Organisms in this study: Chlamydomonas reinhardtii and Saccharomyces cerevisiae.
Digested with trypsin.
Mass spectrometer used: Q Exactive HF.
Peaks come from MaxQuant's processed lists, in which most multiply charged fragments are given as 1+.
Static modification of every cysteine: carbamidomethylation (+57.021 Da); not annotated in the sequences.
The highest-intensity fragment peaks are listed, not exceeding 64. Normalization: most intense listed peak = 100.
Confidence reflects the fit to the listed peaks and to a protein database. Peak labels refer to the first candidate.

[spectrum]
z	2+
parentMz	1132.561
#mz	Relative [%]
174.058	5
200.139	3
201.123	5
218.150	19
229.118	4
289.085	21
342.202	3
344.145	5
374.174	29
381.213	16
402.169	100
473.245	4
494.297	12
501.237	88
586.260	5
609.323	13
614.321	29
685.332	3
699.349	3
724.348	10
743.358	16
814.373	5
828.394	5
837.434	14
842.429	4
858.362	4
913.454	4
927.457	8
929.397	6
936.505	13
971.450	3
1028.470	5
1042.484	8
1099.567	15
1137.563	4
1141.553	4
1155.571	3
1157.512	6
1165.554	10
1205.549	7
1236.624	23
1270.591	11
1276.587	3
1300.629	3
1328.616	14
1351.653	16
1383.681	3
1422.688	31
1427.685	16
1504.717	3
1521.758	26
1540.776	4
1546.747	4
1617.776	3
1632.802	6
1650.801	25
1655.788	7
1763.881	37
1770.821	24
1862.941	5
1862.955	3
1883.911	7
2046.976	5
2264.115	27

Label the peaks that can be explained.
y2: 218.150
y3: 381.213
y4: 494.297
y5: 609.323
y6: 724.348
y7: 837.434
y8: 936.505
y9: 1099.567
y10: 1236.624
y11: 1351.653
y12: 1422.688
y13: 1521.758
y14: 1650.801
y15: 1763.881
y16: 1862.955
b1: 174.058
b2: 289.085
b3: 402.169
b4: 501.237
b5: 614.321
b6: 743.358
b7: 842.429
b10: 1165.554
b11: 1328.616
b12: 1427.685
b13: 1540.776
b14: 1655.788
b15: 1770.821
b16: 1883.911
b17: 2046.976
y2-H2O: 200.139
y2-NH3: 201.123
y13-NH3: 1504.717
y14-H2O: 1632.802
a3: 374.174
a4: 473.245
a10: 1137.563
a11: 1300.629
prec: 2264.115
int(DL): 229.118
int(VLE): 342.202
int(LDD): 344.145

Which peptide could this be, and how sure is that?
[+42.0106]-MDLVLEVADHYVLDDLYAK
Chance of being right: 99%

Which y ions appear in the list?
y2, y3, y4, y5, y6, y7, y8, y9, y10, y11, y12, y13, y14, y15 and y16.

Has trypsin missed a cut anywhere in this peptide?
Missed sites: 0.